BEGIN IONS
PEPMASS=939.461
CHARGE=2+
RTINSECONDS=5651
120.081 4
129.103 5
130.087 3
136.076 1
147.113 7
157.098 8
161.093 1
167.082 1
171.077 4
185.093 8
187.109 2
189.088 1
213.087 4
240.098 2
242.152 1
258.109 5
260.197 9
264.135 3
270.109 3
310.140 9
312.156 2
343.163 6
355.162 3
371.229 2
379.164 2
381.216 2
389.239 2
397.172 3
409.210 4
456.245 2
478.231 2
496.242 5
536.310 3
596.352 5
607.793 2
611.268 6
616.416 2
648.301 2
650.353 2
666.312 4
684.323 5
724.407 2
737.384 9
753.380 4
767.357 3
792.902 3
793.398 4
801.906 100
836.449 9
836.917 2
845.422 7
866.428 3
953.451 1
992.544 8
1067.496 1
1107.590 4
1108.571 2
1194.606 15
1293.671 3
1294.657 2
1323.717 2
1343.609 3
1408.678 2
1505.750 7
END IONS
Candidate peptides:
#1 TSSPPDVSDGVVSNFELK: 99%
Matched intensity: 83%; Backbone bonds with an ion: 13 of 17; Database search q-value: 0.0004; Measured neutral mass: 1876.907 Da; Order not shown by the fragments: T1-S2, P5-D6, S8-D9, G10-V11
Marked peaks: y1 147.113, y2 260.197, y3 389.239, y4 536.310, y5 650.353, y6 737.384, y7 836.449, y9 992.544, y11 1194.606, y12 1293.671, y14 1505.750, y14 2+ 753.380, y15 2+ 801.906, y16 2+ 845.422, b2 189.088, b7 684.323, y1-H2O 129.103, y1-NH3 130.087, y3-H2O 371.229, y15-H2O 2+ 792.902, y15-NH3 2+ 793.398, y16-NH3 2+ 836.917, b2-H2O 171.077, b3-H2O 258.109, b4-H2O 355.162, b7-H2O 666.312, a2 161.093, GV internal 157.098, SP-H2O internal 167.082, SP internal 185.093, VS internal 187.109, PD internal 213.087, PPD internal 310.140, PDV internal 312.156, SPPD internal 397.172, PPDV internal 409.210, PPDVS internal 496.242, PPDVSD internal 611.268, imm F 120.081

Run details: Species: Marchantia polymorpha. Protein cleavage by trypsin. Spectra were acquired by HCD fragmentation; the instrument was Q Exactive.